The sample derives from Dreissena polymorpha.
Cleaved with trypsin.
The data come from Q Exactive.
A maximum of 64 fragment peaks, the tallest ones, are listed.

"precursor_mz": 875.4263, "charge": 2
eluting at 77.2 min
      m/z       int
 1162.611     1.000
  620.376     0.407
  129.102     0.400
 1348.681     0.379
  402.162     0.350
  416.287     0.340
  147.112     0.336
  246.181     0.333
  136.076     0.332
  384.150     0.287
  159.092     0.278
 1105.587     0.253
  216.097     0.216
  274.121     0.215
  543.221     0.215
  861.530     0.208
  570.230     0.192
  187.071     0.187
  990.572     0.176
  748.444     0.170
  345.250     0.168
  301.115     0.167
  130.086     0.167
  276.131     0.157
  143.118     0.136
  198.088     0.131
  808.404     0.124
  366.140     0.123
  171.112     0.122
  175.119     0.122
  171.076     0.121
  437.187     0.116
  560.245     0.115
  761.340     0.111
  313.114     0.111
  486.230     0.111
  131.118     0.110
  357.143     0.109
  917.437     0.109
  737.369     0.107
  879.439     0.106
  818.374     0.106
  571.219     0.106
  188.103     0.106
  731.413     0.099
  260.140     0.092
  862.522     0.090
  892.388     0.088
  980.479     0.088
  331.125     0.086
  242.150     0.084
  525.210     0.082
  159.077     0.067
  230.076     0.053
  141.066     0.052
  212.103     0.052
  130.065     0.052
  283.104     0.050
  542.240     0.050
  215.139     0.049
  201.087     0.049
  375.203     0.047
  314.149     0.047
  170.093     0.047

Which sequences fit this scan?
ADNTWGDELQGFAVVK, confident

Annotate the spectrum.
{"y1-H2O": 129.102, "y1-NH3": 130.086, "internal AV-CO": 143.118, "y1": 147.112, "a2": 159.077, "W immonium": 159.092, "internal AV": 171.112, "b2": 187.071, "internal NT-CO": 188.103, "internal NT-H2O": 198.088, "internal NT": 216.097, "internal DN": 230.076, "internal LQ": 242.150, "y2": 246.181, "b3-H2O": 283.104, "b3": 301.115, "internal DNT-H2O": 313.114, "internal DNT": 331.125, "y3": 345.250, "internal GFAV": 375.203, "b4-H2O": 384.150, "b4": 402.162, "y4": 416.287, "b5-H2O": 570.230, "b5-NH3": 571.219, "y6": 620.376, "y7-NH3": 731.413, "y10": 1105.587, "y11": 1162.611, "y12": 1348.681}

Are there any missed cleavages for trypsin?
No, none.

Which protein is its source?
Uncharacterized protein (DPMN_109177, A0A9D4QLQ9), residues 57 to 72.

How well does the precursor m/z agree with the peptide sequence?
The calculated value is m/z 875.4258, and the resulting error is +0.6 ppm.

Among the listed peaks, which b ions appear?
b2, b3 and b4.